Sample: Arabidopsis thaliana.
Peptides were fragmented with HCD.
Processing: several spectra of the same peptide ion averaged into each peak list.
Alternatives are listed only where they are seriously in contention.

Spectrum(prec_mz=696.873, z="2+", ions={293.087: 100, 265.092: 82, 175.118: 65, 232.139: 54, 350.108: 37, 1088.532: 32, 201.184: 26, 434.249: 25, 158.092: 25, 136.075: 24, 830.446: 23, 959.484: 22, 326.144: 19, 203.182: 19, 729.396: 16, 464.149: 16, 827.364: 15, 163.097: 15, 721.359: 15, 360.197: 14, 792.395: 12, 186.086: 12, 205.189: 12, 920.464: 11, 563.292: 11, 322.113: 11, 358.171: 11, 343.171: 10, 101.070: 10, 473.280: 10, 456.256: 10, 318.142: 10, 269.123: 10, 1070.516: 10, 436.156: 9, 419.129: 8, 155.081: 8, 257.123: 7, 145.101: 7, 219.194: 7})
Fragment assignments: 175.118 is y(1) +R, 360.197 is y(3) +GQ, 473.280 is y(4) +L, 729.396 is y(7) +GAQ, 830.446 is y(8) +T, 959.484 is y(9) +E, 434.249 is b(1) +[iTRAQ8plex]-E, 563.292 is b(2) +E, 721.359 is b(4) +TG, 792.395 is b(5) +A, 920.464 is b(6) +Q, 158.092 is y(1)-NH3, 343.171 is y(3)-NH3, 456.256 is y(4)-NH3, 257.123 is int(GAQ), 358.171 is int(TGAQ), 101.070 is Imm-Q
Best match: [iTRAQ8plex]-EETGAQLGQR
Match confidence: 99%
Modified residues: an iTRAQ 8-plex tag on the N-terminus
Formula: C50[13C]7H97N18[15N]O21
From protein: GDSL esterase/lipase At1g29660 (At1g29660, Q9C7N5)
Residues: 117-126
Taxon: Arabidopsis thaliana
Order not fixed by the main ion series: G8-Q9